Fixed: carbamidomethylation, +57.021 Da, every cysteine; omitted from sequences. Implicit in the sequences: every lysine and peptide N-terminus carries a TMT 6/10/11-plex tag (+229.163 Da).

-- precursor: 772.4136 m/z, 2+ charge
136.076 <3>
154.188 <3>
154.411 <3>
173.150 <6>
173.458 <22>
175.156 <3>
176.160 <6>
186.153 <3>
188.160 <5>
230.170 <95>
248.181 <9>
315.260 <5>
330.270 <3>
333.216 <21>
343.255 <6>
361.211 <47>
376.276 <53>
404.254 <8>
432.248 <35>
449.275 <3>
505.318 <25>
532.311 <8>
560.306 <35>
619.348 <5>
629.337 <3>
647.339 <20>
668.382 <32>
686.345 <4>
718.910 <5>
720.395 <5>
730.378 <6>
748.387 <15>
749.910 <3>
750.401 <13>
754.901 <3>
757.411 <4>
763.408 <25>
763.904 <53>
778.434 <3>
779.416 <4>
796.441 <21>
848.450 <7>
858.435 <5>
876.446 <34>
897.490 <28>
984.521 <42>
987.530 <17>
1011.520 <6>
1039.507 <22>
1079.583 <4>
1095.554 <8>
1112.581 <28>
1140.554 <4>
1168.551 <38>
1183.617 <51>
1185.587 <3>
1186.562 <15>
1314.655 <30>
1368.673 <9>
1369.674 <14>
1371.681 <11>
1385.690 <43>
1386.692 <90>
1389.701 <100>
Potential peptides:
  MAQSTQYEK: 99%
Modified residues: only the fixed ones
Elemental formula: C61[13C]8H112N14[15N]2O21S
Theoretical neutral mass: 1542.8118 Da
Mass error: +0.6 ppm
Backbone bonds with an ion: 8 of 8
Protein's organism: Homo sapiens
Identified fragments: 376.28 (y1); 505.32 (y2); 668.38 (y3); 796.44 (y4); 897.49 (y5); 984.52 (y6); 1112.58 (y7); 1183.62 (y8); 361.21 (b1); 432.25 (b2); 560.31 (b3); 647.34 (b4); 748.39 (b5); 876.45 (b6); 1039.51 (b7); 1168.55 (b8); 778.43 (y4-H2O); 779.42 (y4-NH3); 1095.55 (y7-NH3); 730.38 (b5-H2O); 858.44 (b6-H2O); 333.22 (a1); 404.25 (a2); 532.31 (a3); 619.35 (a4); 720.40 (a5); 848.45 (a6); 1011.52 (a7); 1140.55 (a8); 763.41 (p-H2O^2); 763.90 (p-NH3^2); 136.08 (imm Y); 230.17 (whole tag)

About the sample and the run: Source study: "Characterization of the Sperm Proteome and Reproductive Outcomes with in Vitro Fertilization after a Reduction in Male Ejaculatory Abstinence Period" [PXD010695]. This one is from Homo sapiens. Sample conditions: material: sperm from semen; clinical group: normal. Proteins were proteolysed with trypsin. Tandem mass spectra were obtained on Orbitrap Fusion by means of HCD fragmentation.